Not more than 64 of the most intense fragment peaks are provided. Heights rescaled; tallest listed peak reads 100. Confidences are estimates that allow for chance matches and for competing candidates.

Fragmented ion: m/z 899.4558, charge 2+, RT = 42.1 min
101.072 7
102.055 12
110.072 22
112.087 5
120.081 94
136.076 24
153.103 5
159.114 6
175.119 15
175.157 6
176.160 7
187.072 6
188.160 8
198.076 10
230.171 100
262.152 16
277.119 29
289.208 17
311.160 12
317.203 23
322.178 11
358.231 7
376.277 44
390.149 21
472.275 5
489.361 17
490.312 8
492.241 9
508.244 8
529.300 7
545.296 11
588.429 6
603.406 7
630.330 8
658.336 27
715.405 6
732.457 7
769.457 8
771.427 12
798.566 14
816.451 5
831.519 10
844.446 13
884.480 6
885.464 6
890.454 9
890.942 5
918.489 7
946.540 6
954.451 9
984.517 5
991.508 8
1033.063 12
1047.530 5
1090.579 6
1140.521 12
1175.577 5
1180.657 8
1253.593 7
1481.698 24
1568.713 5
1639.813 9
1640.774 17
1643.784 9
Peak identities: 175.119 [y1], 262.152 [y2], 492.241 [y4], 954.451 [y8], 1140.521 [y10], 1253.593 [y11], 1481.698 [y13], 317.203 [b1], 545.296 [b3], 715.405 [b5], 844.446 [b6], 991.508 [b7], 1090.579 [b8], 289.208 [a1], 816.451 [a6], 890.454 [p-H2O++], 890.942 [p-NH3++], 102.055 [imm(E)], 112.087 [imm(R-NH3)], 120.081 [imm(F)], 230.171 [tag ion]
Sequence: (+229.16)-SPMLGEFVSETESR 99%
Calculated monoisotopic mass: 1796.8818 Da
Bonds covered: 10 of 13
Taxon: Homo sapiens
Neutral mass: 1796.897 Da
Specificity: one end was not made by the enzyme
Order not shown by the fragments: P2-M3, S9-E10, T11-E12

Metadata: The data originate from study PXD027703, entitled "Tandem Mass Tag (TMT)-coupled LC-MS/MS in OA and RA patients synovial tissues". The biological material was derived from Homo sapiens. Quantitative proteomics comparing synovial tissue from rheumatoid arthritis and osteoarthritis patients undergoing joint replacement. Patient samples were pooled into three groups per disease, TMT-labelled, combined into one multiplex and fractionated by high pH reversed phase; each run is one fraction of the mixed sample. Conditions of this sample: run type: fraction series; material: synovial tissue; mixed groups: rheumatoid arthritis pools and osteoarthritis pools; extract: high pH reversed-phase peptide fraction. Digestion enzyme: trypsin. Fragmentation was carried out by HCD, with Q Exactive as the instrument.